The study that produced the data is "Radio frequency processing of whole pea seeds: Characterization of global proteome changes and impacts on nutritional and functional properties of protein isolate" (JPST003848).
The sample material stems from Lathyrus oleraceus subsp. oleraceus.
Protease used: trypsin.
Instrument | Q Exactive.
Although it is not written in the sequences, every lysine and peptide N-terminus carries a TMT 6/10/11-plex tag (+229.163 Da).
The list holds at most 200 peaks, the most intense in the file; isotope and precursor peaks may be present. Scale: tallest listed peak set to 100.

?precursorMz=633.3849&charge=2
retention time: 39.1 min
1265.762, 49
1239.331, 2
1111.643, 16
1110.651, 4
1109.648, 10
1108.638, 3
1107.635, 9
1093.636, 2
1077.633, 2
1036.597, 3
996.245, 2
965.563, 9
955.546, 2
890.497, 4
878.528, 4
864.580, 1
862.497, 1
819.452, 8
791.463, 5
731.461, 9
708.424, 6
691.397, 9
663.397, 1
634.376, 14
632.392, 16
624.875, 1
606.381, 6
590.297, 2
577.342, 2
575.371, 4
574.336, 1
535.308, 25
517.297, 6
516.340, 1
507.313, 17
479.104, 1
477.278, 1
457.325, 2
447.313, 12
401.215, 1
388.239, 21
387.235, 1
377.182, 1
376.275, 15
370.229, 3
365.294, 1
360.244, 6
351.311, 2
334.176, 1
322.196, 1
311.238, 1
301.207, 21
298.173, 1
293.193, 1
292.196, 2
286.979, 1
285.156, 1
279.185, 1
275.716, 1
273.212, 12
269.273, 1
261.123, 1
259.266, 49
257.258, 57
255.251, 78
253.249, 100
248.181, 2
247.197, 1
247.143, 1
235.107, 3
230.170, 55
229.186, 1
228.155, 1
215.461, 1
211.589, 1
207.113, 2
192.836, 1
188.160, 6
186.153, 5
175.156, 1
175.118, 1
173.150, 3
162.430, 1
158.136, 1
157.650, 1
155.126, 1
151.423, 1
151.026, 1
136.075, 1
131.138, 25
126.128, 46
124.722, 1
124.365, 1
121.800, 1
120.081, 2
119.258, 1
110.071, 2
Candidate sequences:
- ASFVGQAK - 99%
Calculated mass: 1264.7545 Da
Error: +0.6 ppm
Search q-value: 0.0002
Protein: Uncharacterized protein (KIW84_022046, A0A9D4YAQ4)
Location: 44-51
Precursor neutral mass: 1264.755 Da
Stretches of unproven order: V4-G5
Identified fragments: 120.081 [imm. F], 126.128 [reporter], 131.138 [reporter], 230.170 [whole tag], 273.212 [a1+], 285.156 [internal VGQ], 301.207 [b1+], 334.176 [internal SFV], 360.244 [a2+], 370.229 [b2-H2O+], 376.275 [y1+], 388.239 [b2+], 447.313 [y2+], 507.313 [a3+], 517.297 [b3-H2O+], 535.308 [b3+], 575.371 [y3+], 624.875 [precursor-NH3++], 691.397 [b5+], 731.461 [y5+], 791.463 [a6+], 819.452 [b6+], 862.497 [a7+], 878.528 [y6+], 890.497 [b7+], 965.563 [y7+], 1265.762 [precursor+]